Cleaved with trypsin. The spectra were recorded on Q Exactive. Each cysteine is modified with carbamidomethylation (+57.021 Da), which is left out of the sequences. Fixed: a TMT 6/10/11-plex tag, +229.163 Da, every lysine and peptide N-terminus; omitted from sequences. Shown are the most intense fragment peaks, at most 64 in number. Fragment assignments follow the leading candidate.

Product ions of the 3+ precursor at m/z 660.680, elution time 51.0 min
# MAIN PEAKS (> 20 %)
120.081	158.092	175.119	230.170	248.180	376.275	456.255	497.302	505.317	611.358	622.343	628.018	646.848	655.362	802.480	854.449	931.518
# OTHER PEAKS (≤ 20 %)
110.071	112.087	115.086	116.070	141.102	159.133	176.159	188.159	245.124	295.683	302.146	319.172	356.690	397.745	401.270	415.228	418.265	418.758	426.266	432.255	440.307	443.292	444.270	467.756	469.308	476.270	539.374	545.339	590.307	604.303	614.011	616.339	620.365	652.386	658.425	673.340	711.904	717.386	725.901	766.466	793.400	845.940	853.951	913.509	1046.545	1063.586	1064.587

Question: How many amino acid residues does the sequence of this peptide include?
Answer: 16 amino acid residues.

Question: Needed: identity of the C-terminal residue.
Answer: The residue is arginine (R).

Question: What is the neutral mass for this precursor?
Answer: 1979.018 Da, calculated as (m/z − 1.00728) × 3.

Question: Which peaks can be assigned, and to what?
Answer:
- 230.170: intact tag
- 628.018: precursor-H3PO4+++
- 175.119: y1
- 931.518: y9
- 802.480: y8
- 158.092: y1-NH3
- 497.302: b3-NH3
- 1046.545: y10
- 432.255: y4
- 913.509: y9-H2O
- 112.087: imm(R-NH3)
- 245.124: y2-NH3
- 302.146: y3-NH3
- 319.172: y3
- 545.339: y5
- 443.292: b2
- 658.425: y6
- 476.270: b7-H3PO4++
- 415.228: y4-NH3
- 426.266: b2-NH3
- 725.901: b12-H3PO4++
- 418.758: b6-H3PO4++

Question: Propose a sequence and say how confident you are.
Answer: GRAPS[Phospho]RDEGSLLLGSR
Conf.: 0.99

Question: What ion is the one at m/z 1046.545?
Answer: That peak, m/z 1046.545, is y10: the last 10 residues (DEGSLLLGSR), charge 1+.

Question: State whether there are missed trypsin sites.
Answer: Yes, 2: after R2 and R6.

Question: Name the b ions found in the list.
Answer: b2.

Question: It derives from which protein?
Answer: Leucine-rich repeat-containing protein 41 (LRRC41, Q15345), residues 272 to 287.